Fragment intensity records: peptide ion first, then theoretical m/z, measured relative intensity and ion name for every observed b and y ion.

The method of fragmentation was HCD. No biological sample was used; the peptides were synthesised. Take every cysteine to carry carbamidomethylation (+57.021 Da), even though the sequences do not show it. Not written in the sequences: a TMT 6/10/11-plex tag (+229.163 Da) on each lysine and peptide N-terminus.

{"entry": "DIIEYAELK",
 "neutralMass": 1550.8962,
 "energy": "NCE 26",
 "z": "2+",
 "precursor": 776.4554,
 "ms2": [[345.197, 56, "b1"], [376.276, 65, "y1"], [458.281, 70, "b2"], [489.360, 65, "y2"], [571.365, 75, "b3"], [618.402, 40, "y3"], [689.440, 53, "y4"], [700.408, 100, "b4"], [852.503, 86, "y5"], [863.471, 47, "b5"], [934.508, 34, "b6"], [981.545, 63, "y6"], [1063.551, 73, "b7"], [1094.630, 61, "y7"], [1176.635, 36, "b8"], [1207.714, 35, "y8"]]}

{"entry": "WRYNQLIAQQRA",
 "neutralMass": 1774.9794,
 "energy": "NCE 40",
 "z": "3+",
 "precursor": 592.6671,
 "ms2": [[246.156, 12, "y2"], [286.679, 23, "b2^2+"], [374.215, 17, "y3"], [416.250, 25, "b1"], [425.232, 18, "b4^2+"], [489.261, 68, "b5^2+"], [502.273, 61, "y4"], [545.803, 69, "b6^2+"], [573.310, 100, "y5"], [602.345, 59, "b7^2+"], [637.864, 39, "b8^2+"], [686.394, 61, "y6"], [701.893, 24, "b9^2+"], [765.923, 13, "b10^2+"], [799.478, 29, "y7"], [849.457, 13, "b4"], [1090.599, 12, "b6"], [1204.643, 20, "y10"]]}

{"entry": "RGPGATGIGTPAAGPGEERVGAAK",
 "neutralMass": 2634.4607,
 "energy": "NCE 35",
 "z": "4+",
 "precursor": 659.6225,
 "ms2": [[334.706, 1, "b5^2+"], [376.276, 6, "y1"], [385.230, 3, "b6^2+"], [386.271, 3, "b1"], [413.740, 18, "b7^2+"], [414.905, 3, "y10^3+"], [415.774, 6, "y6^2+"], [447.313, 4, "y2"], [470.282, 14, "b8^2+"], [480.295, 20, "y7^2+"], [498.793, 28, "b9^2+"], [513.621, 18, "y14^3+"], [518.350, 1, "y3"], [547.304, 1, "y15^3+"], [549.317, 35, "b10^2+"], [573.327, 4, "y9^2+"], [575.371, 11, "y4"], [597.843, 3, "b11^2+"], [621.854, 21, "y10^2+"], [633.362, 14, "b12^2+"], [650.365, 41, "y11^2+"], [654.683, 1, "b19^3+"], [668.404, 1, "b5"], [668.880, 8, "b13^2+"], [674.440, 7, "y5"], [685.883, 49, "y12^2+"], [697.391, 7, "b14^2+"], [721.402, 35, "y13^2+"], [769.928, 100, "y14^2+"], [820.452, 6, "y15^2+"], [826.473, 13, "b7"], [838.950, 4, "b17^2+"], [848.963, 23, "y16^2+"], [905.505, 1, "y17^2+"], [934.015, 3, "y18^2+"], [939.557, 4, "b8"], [996.579, 8, "b9"], [1097.626, 13, "b10"]]}

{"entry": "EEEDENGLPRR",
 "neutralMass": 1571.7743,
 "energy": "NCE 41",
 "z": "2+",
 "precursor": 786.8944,
 "ms2": [[175.119, 100, "y1"], [331.220, 16, "y2"], [359.213, 27, "b1"], [421.236, 2, "y7^2+"], [428.273, 6, "y3"], [488.255, 23, "b2"], [598.378, 5, "y5"], [617.298, 14, "b3"], [699.839, 13, "b10^2+"], [712.421, 6, "y6"], [732.325, 59, "b4"], [841.464, 11, "y7"], [861.368, 16, "b5"], [956.491, 3, "y8"], [975.410, 16, "b6"], [1032.432, 47, "b7"], [1145.516, 28, "b8"], [1214.576, 3, "y10"]]}

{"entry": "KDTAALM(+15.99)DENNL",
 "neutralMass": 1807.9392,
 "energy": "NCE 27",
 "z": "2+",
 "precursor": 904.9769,
 "ms2": [[246.145, 8, "y2"], [360.188, 6, "y3"], [489.230, 2, "y4"], [529.834, 12, "b6^2+"], [587.428, 8, "b1"], [603.352, 18, "b7^2+"], [604.257, 3, "y5"], [660.865, 89, "b8^2+"], [702.455, 31, "b2"], [725.387, 45, "b9^2+"], [751.293, 6, "y6"], [782.408, 65, "b10^2+"], [803.503, 7, "b3"], [839.430, 100, "b11^2+"], [874.540, 13, "b4"], [935.414, 3, "y8"], [945.577, 18, "b5"], [1058.661, 21, "b6"], [1107.499, 4, "y10"], [1205.696, 9, "b7"], [1320.723, 7, "b8"], [1449.766, 6, "b9"]]}

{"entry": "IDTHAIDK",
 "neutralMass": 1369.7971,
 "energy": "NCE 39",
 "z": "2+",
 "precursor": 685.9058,
 "ms2": [[343.254, 18, "b1"], [376.276, 100, "y1"], [458.281, 62, "b2"], [491.303, 35, "y2"], [559.329, 18, "b3"], [604.387, 23, "y3"], [675.424, 34, "y4"], [696.388, 28, "b4"], [767.425, 28, "b5"], [812.483, 23, "y5"], [880.509, 16, "b6"], [913.530, 24, "y6"], [995.536, 38, "b7"], [1028.557, 13, "y7"]]}